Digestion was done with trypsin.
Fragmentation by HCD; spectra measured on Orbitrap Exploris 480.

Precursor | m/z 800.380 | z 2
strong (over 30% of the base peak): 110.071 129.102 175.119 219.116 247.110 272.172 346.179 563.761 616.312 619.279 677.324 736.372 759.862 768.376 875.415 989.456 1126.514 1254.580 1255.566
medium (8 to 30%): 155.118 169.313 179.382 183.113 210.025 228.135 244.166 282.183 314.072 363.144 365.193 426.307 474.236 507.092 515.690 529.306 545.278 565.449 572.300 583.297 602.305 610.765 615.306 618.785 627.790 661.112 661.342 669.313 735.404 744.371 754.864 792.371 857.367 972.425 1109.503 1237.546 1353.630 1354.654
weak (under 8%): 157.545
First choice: M[+15.9949]VVQHNMQAANANR
Assignment confidence: high, 99%
Competing matches: none
Molecular formula: C63H106N24O21S2
Bonds covered: 10 of 13
Measured neutral mass: 1598.745 Da
Residues the ladder does not order: M1-V2, N11-N13
What each peak is: 175.12 (y1), 545.28 (y5), 616.31 (y6), 744.37 (y7), 875.42 (y8), 989.46 (y9), 1254.58 (y11), 627.79 (y11 2+), 1353.63 (y12), 677.32 (y12 2+), 247.11 (b2), 346.18 (b3), 474.24 (b4), 1126.51 (b10), 563.76 (b10 2+), 972.43 (y9-NH3), 1237.55 (y11-NH3), 619.28 (y11-NH3 2+), 183.11 (b2-CH4SO), 282.18 (b3-CH4SO), 661.34 (b6-CH4SO), 219.12 (a2), 768.38 (precursor-CH4SO 2+), 228.14 (int. VQ), 365.19 (int. VQH), 110.07 (imm. H)